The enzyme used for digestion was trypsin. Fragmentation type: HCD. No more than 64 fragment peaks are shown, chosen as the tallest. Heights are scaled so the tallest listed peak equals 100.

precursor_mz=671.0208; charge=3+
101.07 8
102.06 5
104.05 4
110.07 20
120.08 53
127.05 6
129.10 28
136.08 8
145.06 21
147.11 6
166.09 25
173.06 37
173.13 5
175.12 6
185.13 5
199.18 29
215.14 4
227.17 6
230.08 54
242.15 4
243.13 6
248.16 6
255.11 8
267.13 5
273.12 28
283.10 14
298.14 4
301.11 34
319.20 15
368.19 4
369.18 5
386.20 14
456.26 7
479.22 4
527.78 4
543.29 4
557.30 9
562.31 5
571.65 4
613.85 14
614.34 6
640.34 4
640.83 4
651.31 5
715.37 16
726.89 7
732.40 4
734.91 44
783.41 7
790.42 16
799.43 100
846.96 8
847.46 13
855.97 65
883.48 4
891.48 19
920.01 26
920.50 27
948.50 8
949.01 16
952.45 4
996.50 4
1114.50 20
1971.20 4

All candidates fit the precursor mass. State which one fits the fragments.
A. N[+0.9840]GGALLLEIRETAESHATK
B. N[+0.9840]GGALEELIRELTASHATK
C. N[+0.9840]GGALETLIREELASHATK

B - N[+0.9840]GGALEELIRELTASHATK. Count of matched b and y ions: 13 for A, 18 for B and 15 for C.

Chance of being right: 99%
Assignments: 147.11 y1+, 248.16 y2+, 319.20 y3+, 456.26 y4+, 543.29 y5+, 715.37 y7+, 557.30 y10++, 613.85 y11++, 734.91 y13++, 799.43 y14++, 855.97 y15++, 891.48 y16++, 920.01 y17++, 948.50 y18++, 173.06 b2+, 230.08 b3+, 301.11 b4+, 527.78 b10++, 129.10 y1-H2O+, 790.42 y14-H2O++, 846.96 y15-H2O++, 847.46 y15-NH3++, 283.10 b4-H2O+, 640.34 b12-NH3++, 145.06 a2+, 273.12 a4+, 185.13 int. AL, 199.18 int. LI-CO, 215.14 int. LT, 227.17 int. LI, 242.15 int. GAL, 243.13 int. LE, 102.06 imm(E), 110.07 imm(H), 949.01 y18++ iso1